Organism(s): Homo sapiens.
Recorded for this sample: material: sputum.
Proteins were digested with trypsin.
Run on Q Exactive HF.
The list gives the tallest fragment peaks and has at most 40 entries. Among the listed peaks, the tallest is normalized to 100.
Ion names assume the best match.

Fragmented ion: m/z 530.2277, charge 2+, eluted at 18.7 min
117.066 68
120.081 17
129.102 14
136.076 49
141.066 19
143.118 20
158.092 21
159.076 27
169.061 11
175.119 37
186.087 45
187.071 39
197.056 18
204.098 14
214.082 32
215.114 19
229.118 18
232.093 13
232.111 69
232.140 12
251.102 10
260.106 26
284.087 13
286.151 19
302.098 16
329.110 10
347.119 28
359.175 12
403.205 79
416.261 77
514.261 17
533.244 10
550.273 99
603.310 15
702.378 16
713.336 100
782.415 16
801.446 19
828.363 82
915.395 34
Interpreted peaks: {"175.119": "y1", "232.140": "y2", "403.205": "y4", "550.273": "y5", "713.336": "y6", "828.363": "y7", "915.395": "y8", "232.093": "b2", "347.119": "b3", "158.092": "y1-NH3", "215.114": "y2-NH3", "533.244": "y5-NH3", "214.082": "b2-H2O", "329.110": "b3-H2O", "117.066": "a1", "204.098": "a2", "120.081": "imm. F", "136.076": "imm. Y"}
Putative IDs:
  (+57.02)-SSDYFGNGR, 0.85
PTMs: carbamidomethylation on the N-terminus
Molecular formula: C44H62N14O17
Calculated monoisotopic mass: 1058.4417 Da
Explained intensity: 57%
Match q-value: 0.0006
Precursor neutral mass: 1058.441 Da